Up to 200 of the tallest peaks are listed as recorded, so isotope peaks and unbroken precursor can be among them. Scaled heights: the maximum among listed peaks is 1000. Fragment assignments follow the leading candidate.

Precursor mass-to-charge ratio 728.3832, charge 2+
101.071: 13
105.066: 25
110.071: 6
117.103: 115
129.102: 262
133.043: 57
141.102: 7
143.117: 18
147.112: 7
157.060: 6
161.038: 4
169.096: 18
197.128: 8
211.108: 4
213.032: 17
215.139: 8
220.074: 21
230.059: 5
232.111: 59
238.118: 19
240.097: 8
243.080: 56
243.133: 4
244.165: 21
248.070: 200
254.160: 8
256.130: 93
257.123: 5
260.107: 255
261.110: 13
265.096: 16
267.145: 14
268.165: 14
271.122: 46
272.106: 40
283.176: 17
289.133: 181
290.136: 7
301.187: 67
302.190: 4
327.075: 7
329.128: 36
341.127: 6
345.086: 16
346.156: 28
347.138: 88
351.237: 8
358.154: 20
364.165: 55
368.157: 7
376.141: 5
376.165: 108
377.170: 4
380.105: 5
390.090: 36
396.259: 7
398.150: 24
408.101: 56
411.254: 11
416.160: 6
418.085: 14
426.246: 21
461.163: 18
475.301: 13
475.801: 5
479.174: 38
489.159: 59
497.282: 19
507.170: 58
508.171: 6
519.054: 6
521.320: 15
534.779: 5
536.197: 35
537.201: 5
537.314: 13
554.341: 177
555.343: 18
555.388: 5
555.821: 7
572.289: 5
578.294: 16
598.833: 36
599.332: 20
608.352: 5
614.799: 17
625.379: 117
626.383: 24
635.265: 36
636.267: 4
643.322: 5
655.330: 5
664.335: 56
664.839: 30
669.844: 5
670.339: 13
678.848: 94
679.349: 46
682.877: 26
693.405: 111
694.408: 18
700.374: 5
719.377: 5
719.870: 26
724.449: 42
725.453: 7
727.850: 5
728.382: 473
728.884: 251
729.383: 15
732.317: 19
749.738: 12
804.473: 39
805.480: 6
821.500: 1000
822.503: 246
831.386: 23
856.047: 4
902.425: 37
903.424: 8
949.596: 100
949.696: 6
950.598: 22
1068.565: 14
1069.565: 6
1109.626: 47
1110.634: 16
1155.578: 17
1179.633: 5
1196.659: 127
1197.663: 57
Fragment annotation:
147.112 → y1 +K
301.187 → y3 +PG
554.341 → y5 +PR
625.379 → y6 +A
724.449 → y7 +V
821.500 → y8 +P
411.254 → y8 2+
949.596 → y9 +K
475.301 → y9 2+
1109.626 → y10 +C[+57.0215]
1196.659 → y11 +S
598.833 → y11 2+
678.848 → y12 2+ +C[+57.0215]
260.107 → b2 +VC[+57.0215]
347.138 → b3 +S
507.170 → b4 +C[+57.0215]
635.265 → b5 +K
732.317 → b6 +P
831.386 → b7 +V
902.425 → b8 +A
1155.578 → b10 +PR
578.294 → b10 2+
655.330 → b12 2+ +PG
129.102 → y1-H2O
283.176 → y3-H2O
537.314 → y5-NH3
608.352 → y6-NH3
804.473 → y8-NH3
1179.633 → y11-NH3
669.844 → y12-H2O 2+
670.339 → y12-NH3 2+
329.128 → b3-H2O
489.159 → b4-H2O
232.111 → a2
479.174 → a4
719.377 → prec-H2O 2+
719.870 → prec-NH3 2+
728.382 → prec 2+
141.102 → AP-CO internal
169.096 → AP internal
197.128 → PV internal
220.074 → C[+57.0215]S-CO internal
230.059 → C[+57.0215]S-H2O internal
248.070 → C[+57.0215]S internal
254.160 → PR internal
268.165 → PVA internal
289.133 → C[+57.0215]K internal
358.154 → SC[+57.0215]K-H2O internal
376.165 → SC[+57.0215]K internal
390.090 → C[+57.0215]SC[+57.0215]-H2O internal
396.259 → KPVA internal
408.101 → C[+57.0215]SC[+57.0215] internal
521.320 → PVAPR internal
536.197 → C[+57.0215]SC[+57.0215]K internal
133.043 → Imm-C(cam)
261.110 → b2 isotope
290.136 → C[+57.0215]K internal isotope
302.190 → y3 isotope
377.170 → SC[+57.0215]K internal isotope
475.801 → y9 2+ isotope
508.171 → b4 isotope
537.201 → C[+57.0215]SC[+57.0215]K internal isotope
555.343 → y5 isotope
599.332 → y11 2+ isotope
626.383 → y6 isotope
636.267 → b5 isotope
679.349 → y12 2+ isotope
725.453 → y7 isotope
728.884 → prec 2+ isotope
729.383 → prec 2+ 2nd isotope
805.480 → y8-NH3 isotope
822.503 → y8 isotope
903.424 → b8 isotope
950.598 → y9 isotope
1110.634 → y10 isotope
1197.663 → y11 isotope
Proposed peptide: VC[+57.0215]SC[+57.0215]KPVAPRPGK
Conf.: high, 99%
Modifications: carbamidomethylation on C2 and carbamidomethylation on C4 | Chemical formula: C61H106N20O17S2 | Calculated monoisotopic mass: 1454.7486 Da | Precursor error: +2.2 ppm | Matched intensity: 82% | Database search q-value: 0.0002 | Neutral mass: 1454.752 Da | Residues the ladder does not order: P9-R10, P11-G12

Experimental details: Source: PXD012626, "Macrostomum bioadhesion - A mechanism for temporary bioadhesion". The origin of the sample is Macrostomum lignano. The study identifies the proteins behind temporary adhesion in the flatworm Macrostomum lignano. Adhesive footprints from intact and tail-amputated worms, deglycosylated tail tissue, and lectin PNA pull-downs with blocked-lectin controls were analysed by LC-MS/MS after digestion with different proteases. Experimental condition: strain: DV1; material: tail tissue; extract: deglycosylated. Enzyme used for proteolysis: trypsin. MS/MS on Q Exactive, fragmentation by HCD.